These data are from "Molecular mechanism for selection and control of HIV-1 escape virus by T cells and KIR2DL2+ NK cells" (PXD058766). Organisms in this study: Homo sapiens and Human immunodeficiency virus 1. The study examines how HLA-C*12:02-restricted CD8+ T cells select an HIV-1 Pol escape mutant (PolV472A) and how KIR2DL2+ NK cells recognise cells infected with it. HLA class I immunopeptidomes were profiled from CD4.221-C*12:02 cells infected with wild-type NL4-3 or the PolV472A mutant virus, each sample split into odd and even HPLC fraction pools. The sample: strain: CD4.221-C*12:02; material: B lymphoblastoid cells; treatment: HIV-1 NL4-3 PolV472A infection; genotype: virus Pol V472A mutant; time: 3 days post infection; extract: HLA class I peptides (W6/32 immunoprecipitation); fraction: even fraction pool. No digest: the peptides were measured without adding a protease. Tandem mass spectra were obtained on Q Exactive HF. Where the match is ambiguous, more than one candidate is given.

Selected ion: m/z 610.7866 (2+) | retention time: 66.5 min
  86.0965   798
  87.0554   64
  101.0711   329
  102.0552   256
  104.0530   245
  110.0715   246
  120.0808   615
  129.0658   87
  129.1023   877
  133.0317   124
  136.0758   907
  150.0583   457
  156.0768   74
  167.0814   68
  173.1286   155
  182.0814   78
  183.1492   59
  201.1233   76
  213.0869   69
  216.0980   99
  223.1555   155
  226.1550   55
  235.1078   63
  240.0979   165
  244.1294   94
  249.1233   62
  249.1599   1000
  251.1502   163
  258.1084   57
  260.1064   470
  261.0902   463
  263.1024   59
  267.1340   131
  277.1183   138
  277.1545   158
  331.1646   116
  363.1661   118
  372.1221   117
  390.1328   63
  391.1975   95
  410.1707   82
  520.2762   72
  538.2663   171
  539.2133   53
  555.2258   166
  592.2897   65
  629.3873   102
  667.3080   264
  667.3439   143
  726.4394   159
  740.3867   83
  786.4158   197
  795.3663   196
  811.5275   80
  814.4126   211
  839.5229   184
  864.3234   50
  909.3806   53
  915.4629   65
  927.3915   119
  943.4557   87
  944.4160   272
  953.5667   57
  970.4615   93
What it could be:
  YIKDFFEQM, 0.99
Modified residues: none | Elemental formula: C58H81N11O16S | Theoretical neutral mass: 1219.5583 Da | Precursor error: +0.2 ppm | Bond coverage: 6 of 8 | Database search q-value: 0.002 | Residues the ladder does not order: Y1-I2, K3-D4
Ion assignments:
- 86.10: imm. L/I
- 101.07: imm. Q
- 102.06: imm. E
- 104.05: imm. M
- 120.08: imm. F
- 136.08: imm. Y
- 150.06: y1
- 235.11: int DF-CO
- 240.10: int EQ-H2O
- 244.13: int KD
- 249.12: int FE-CO
- 249.16: a2
- 258.11: int EQ
- 260.11: y2-H2O
- 261.09: y2-NH3
- 263.10: int DF
- 277.12: int FE
- 277.15: b2
- 390.13: y3-NH3
- 391.20: int KDF
- 410.17: int DFF
- 520.28: b4
- 538.27: int KDFF
- 539.21: int DFFE
- 667.34: b5
- 786.42: a6
- 814.41: b6
- 915.46: a7
- 927.39: y7-NH3
- 943.46: b7
- 944.42: y7